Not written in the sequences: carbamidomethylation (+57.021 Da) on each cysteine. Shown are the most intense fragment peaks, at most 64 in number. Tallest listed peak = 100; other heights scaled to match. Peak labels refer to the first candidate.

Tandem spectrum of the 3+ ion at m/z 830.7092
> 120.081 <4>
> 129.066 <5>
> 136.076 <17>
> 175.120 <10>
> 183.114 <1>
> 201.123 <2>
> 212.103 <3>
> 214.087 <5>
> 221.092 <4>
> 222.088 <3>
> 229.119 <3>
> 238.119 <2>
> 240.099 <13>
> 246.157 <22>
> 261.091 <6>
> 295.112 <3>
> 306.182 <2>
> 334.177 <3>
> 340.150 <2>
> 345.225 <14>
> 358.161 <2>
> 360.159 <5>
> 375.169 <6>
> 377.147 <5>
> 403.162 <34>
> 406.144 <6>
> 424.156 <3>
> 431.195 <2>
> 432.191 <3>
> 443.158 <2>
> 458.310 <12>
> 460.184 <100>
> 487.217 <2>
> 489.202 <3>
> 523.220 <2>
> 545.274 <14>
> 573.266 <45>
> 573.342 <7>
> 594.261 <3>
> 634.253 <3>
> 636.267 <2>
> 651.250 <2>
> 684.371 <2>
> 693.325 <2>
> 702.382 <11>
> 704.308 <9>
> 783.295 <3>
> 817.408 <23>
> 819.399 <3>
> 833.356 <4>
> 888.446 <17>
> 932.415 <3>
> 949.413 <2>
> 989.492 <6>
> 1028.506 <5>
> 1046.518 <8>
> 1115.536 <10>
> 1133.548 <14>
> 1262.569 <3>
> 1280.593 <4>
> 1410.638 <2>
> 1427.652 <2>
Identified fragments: 175.12 y1; 246.16 y2; 345.23 y3; 458.31 y4; 573.34 y5; 702.38 y6; 817.41 y7; 888.45 y8; 989.49 y9; 1046.52 y10; 1133.55 y11; 684.37 y6-H2O; 1028.51 y10-H2O; 1115.54 y11-H2O; 240.10 b2-H2O; 403.16 b3-H2O; 460.18 b4-H2O; 573.27 b5-H2O; 704.31 b6-H2O; 833.36 b7-H2O; 932.42 b8-H2O; 201.12 int(EV-CO); 221.09 int(YG); 229.12 int(EV); 261.09 int(ME); 334.18 int(YGL); 340.15 int(EVE-H2O); 358.16 int(EVE); 360.16 int(MEV); 431.20 int(GLME); 489.20 int(MEVE); 120.08 imm F; 136.08 imm Y
Best candidate: Q(deam)QYGLMEVEFMSGTADEDLVAR
Confidence: almost certain, 98%
Also possible: none close
Mods: deamidation on Q1; Elemental formula: C106H164N26O39S2; Monoisotopic mass: 2489.1090 Da; Precursor error: -1.3 ppm; Intensity explained: 81%; Taxon: Homo sapiens

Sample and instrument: Organism of origin: Homo sapiens. The proteins had been digested by trypsin. Fragmentation was done with HCD.